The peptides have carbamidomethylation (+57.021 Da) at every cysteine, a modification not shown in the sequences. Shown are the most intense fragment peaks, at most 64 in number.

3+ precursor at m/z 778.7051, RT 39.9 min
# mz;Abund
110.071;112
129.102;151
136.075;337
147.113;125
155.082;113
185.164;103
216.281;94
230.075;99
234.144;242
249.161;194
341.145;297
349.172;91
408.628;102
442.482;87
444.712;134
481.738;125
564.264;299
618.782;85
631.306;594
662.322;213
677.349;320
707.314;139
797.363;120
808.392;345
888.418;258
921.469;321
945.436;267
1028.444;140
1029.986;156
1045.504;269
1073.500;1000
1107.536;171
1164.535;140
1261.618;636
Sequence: YLNRDPEGQPGGELMLGGTDSK
Conf.: 0.99
Formula: C98H156N28O36S | Calculated mass: 2333.0958 Da | Share of listed intensity explained: 84% | Cleavages seen: 13 of 21 | Cleavage: one end was not made by the enzyme | Residues the ladder does not order: Y1-D5, P6-E7, G12-E13, G17-T19
Ions assigned: 129.102 y1-18, 136.075 imm. Y, 147.113 y1, 155.082 int(PG), 234.144 y2, 249.161 a2, 341.145 int(PGGE), 349.172 y3, 444.712 b7(2+), 564.264 y6, 631.306 y13(2+), 662.322 b5, 677.349 y7, 707.314 b13(2+), 808.392 y8, 888.418 b7, 921.469 y9, 945.436 b8, 1045.504 a9, 1073.500 b9, 1107.536 y11, 1164.535 y12, 1261.618 y13

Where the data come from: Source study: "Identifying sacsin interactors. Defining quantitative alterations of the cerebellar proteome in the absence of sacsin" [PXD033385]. Species listed for the study: Homo sapiens and Mus musculus. Experimental condition: strain: C57BL/6; material: cerebellum; genotype: Sacs knockout; extract: whole tissue lysate (8 M urea); method: Orbitrap Exploris 480. For digestion, trypsin was used. The experiment used HCD for fragmentation.